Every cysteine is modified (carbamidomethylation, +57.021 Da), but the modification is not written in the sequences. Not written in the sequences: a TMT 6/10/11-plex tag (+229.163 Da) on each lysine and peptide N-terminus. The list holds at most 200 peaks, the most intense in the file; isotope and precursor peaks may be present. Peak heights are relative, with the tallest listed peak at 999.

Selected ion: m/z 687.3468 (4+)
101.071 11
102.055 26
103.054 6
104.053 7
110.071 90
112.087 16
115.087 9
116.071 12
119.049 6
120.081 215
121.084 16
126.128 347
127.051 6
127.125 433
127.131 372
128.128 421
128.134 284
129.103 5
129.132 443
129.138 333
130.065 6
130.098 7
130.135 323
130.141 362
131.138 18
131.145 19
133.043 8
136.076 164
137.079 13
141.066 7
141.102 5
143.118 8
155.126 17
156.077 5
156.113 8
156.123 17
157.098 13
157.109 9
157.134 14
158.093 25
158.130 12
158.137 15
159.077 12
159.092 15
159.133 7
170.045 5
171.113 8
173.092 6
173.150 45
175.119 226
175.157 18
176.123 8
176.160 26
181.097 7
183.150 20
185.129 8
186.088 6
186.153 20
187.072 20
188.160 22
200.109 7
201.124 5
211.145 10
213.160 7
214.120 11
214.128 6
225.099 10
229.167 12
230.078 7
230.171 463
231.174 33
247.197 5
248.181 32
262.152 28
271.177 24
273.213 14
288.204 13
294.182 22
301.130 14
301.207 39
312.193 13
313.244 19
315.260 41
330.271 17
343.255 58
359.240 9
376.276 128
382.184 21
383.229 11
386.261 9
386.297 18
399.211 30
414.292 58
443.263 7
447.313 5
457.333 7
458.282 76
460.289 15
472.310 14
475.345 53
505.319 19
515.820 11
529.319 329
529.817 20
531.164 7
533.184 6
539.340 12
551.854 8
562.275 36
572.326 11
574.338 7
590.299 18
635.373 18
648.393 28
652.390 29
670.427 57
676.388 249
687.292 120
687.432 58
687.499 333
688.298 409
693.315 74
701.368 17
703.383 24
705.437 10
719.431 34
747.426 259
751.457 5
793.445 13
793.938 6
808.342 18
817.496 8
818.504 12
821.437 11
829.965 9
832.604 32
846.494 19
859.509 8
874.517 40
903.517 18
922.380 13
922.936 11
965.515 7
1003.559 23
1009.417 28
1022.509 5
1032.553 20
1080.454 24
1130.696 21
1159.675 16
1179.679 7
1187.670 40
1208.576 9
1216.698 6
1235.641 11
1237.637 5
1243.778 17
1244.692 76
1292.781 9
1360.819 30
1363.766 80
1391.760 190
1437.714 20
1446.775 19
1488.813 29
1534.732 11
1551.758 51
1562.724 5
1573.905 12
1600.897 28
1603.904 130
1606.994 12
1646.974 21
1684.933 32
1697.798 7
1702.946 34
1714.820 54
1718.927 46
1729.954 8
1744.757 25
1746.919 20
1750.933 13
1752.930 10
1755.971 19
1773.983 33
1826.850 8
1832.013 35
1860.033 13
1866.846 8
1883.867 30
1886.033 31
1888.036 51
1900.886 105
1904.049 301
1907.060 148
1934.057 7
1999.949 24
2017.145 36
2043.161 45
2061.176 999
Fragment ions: 102.055 [immonium E] | 104.053 [immonium M] | 110.071 [immonium H] | 112.087 [immonium R-NH3] | 120.081 [immonium F] | 121.084 [immonium F M+1] | 126.128 [tag reporter] | 127.125 [tag reporter] | 127.131 [tag reporter] | 128.128 [tag reporter] | 128.134 [tag reporter] | 129.132 [tag reporter] | 129.138 [tag reporter] | 130.135 [tag reporter] | 130.141 [tag reporter] | 131.138 [tag reporter] | 131.145 [tag reporter] | 136.076 [immonium Y] | 137.079 [immonium Y M+1] | 157.109 [y1-H2O] | 158.093 [y1-NH3] | 175.119 [y1] | 176.123 [y1 M+1] | 200.109 [y3++] | 230.171 [intact tag] | 231.174 [intact tag M+1] | 262.152 [y2] | 273.213 [a1] | 301.207 [b1] | 382.184 [y3-NH3] | 386.297 [a2] | 399.211 [y3] | 414.292 [b2] | 529.319 [b3] | 562.275 [y4] | 635.373 [YNK internal] | 648.393 [a4] | 676.388 [b4] | 693.315 [y5] | 719.431 [a5] | 747.426 [b5] | 808.342 [y6] | 818.504 [a6] | 846.494 [b6] | 903.517 [b7] | 922.380 [y7] | 1009.417 [y8] | 1032.553 [b8] | 1080.454 [y9] | 1437.714 [y10] | 1534.732 [y11-NH3] | 1551.758 [y11] | 1697.798 [y12-NH3] | 1714.820 [y12] | 1826.850 [y13-NH3] | 1883.867 [y14-NH3] | 1900.886 [y14] | 1999.949 [y15]
Putative IDs:
#1 ALDFAVGEYNKASNDMYHSR	0.99
Mods: only the fixed ones | Elemental formula: C115[13C]8H186N30[15N]2O37S | Calculated monoisotopic mass: 2745.3586 Da | Precursor mass error: -0.2 ppm | Intensity explained: 55% | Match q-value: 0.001 | Source protein: Cystatin-C (CST3, P01034) | Location: 52-71 | Taxon: Homo sapiens | Precursor neutral mass: 2745.358 Da | Order not fixed by the main ion series: none

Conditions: Source organism: Homo sapiens. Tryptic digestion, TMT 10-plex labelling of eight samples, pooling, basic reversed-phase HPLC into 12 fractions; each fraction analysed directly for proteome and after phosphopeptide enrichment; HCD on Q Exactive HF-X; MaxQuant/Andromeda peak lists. Conditions of this sample: strain: iPSC line with NKX2-1 GFP and SFTPC tdTomato reporters; material: iPSC-derived alveolar epithelial type 2 cells; genotype: doxycycline-inducible KRAS G12D in AAVS1; extract: whole proteome; tmt mix: doxycycline vs vehicle. Proteolytic enzyme: trypsin. The data come from Q Exactive HF-X. Charge deconvolution was applied to those fragments whose charge was readable.